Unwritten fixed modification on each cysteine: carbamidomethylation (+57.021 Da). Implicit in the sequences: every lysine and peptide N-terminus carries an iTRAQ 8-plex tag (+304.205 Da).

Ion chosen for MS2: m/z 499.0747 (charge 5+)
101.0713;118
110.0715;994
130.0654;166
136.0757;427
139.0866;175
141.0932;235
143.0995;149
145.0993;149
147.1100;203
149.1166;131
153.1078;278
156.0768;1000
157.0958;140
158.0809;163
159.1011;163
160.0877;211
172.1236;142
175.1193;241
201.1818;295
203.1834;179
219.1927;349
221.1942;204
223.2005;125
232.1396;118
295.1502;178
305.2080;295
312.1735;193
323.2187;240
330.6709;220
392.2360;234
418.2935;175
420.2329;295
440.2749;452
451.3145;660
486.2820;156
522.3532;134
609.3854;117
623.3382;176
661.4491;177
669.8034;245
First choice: EIVHIQTGQCGNQIGTK
Certainty: about even, 60%
Also possible: something else [about even, 40%]
Neutral mass: 2490.337 Da
Peak assignments: 101.0713 Q immonium | 110.0715 H immonium | 392.2360 b4²⁺ | 451.3145 y1 | 609.3854 y3

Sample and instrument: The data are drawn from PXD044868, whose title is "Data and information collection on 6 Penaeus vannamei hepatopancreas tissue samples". The material is from Penaeus vannamei. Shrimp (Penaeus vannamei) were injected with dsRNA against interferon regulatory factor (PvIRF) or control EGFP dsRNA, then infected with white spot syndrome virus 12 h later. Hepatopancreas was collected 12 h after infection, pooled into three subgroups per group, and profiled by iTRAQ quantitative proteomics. The sample: material: hepatopancreas; treatment: white spot syndrome virus infection; time: 12 h post infection. The protease used was trypsin. The instrument in this experiment was Q Exactive HF.